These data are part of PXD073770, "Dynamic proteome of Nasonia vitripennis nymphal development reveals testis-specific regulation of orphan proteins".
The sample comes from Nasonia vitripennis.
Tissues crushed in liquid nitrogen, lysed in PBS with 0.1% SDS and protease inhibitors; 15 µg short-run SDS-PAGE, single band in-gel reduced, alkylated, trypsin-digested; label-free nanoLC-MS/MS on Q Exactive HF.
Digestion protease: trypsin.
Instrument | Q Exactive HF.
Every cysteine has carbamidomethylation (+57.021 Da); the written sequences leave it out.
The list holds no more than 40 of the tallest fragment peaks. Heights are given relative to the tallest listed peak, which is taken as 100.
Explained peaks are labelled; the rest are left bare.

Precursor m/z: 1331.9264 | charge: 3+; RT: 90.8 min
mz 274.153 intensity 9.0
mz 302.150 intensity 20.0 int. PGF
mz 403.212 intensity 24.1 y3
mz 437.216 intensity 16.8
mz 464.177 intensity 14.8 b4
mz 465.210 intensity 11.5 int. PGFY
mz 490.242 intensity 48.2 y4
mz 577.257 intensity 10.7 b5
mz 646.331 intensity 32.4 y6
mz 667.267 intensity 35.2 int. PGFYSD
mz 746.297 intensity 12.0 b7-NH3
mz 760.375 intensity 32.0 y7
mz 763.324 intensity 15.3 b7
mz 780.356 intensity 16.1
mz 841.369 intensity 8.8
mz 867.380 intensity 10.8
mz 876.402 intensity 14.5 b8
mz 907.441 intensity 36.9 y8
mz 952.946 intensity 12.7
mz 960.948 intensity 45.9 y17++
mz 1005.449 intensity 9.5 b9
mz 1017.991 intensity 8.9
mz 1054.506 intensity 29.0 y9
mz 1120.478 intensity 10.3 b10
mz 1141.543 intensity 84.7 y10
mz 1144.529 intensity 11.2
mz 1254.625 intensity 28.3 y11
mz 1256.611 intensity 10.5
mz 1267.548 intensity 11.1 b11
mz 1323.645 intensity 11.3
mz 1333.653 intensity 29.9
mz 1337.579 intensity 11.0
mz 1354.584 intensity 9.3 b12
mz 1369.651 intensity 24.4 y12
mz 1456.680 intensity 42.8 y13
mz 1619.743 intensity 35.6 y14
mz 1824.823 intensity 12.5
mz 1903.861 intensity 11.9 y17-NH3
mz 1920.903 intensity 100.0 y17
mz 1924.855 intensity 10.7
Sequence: FSNDLGEIEDFSWDSMSLPGFYSDISFFNGVSMPR
Probability: 0.99
Formula: C181H253N41O58S2; Theoretical neutral mass: 3992.7550 Da; Error: +0.6 ppm; Matched intensity: 81%; Bonds covered: 20 of 34; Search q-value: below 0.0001; Precursor neutral mass: 3992.757 Da; Residues whose order the peaks leave open: F1-D4, G6-E7, W13-L18, P19-F21, G30-V31, M33-R35